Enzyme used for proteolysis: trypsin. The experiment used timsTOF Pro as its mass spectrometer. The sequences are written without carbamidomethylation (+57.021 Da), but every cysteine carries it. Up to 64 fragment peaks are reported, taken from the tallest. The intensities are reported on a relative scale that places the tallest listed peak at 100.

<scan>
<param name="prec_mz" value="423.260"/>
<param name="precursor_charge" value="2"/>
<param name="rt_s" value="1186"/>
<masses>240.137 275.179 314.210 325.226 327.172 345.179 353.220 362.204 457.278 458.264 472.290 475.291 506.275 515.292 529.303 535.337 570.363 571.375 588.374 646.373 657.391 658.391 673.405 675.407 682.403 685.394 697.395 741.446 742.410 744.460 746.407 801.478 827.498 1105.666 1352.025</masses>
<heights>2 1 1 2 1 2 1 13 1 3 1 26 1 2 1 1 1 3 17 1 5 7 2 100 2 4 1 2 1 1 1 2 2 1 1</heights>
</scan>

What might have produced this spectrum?
GLSLLSQK [0.99]

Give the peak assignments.
240.137	b3-H2O
314.210	int. LSL
345.179	y3-NH3
353.220	b4-H2O
362.204	y3
457.278	y4-H2O
458.264	y4-NH3
475.291	y4
570.363	y5-H2O
588.374	y5
657.391	y6-H2O
675.407	y6

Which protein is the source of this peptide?
EF-hand domain-containing protein (L914_04147, W2LQQ3), residues 145 to 152; the same sequence is also encoded elsewhere (other genes: 2).

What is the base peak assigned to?
Assignment for m/z 675.407: y6, i.e. the last 6 residues (SLLSQK), charge 1+.

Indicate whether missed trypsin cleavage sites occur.
No.

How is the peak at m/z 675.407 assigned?
mz=675.407; ion=y6; description=the last 6 residues (SLLSQK), charge 1+